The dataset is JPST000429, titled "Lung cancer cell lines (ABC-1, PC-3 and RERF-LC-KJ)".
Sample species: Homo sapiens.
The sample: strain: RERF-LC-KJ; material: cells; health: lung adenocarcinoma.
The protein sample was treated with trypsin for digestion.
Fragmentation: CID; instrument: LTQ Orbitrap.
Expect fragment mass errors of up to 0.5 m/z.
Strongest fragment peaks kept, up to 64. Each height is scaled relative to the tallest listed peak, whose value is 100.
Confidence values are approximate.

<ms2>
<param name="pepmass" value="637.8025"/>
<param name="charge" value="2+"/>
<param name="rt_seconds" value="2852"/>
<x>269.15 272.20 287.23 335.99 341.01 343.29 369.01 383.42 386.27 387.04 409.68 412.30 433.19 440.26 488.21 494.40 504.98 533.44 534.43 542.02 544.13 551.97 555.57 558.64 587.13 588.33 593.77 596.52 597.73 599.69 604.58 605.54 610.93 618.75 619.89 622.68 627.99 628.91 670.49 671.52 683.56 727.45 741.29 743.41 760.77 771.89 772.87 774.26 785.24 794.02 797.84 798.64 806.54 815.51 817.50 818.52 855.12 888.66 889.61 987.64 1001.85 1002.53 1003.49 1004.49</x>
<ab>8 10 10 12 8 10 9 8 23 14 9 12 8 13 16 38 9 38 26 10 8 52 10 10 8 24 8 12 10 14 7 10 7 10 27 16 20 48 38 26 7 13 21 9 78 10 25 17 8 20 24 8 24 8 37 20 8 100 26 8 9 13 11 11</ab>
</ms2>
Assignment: GN[Deamidated]DVAFHFNPR [fairly high, 95%]
Modified residues: deamidation on N2
Calculated mass: 1273.5840 Da
Error: +5.1 ppm
Protein match: Galectin-3 (LGALS3, P17931)
Organism: Homo sapiens
Residues whose order the peaks leave open: G1-N2, P10-R11
Identified fragments: 272.20 (y2), 386.27 (y3), 533.44 (y4), 670.49 (y5), 335.99 (y5^2+), 817.50 (y6), 888.66 (y7), 987.64 (y8), 494.40 (y8^2+), 551.97 (y9^2+), 605.54 (b6), 440.26 (b5-H2O), 588.33 (b6-NH3), 628.91 (parent-H2O^2+), 818.52 (y6 13C)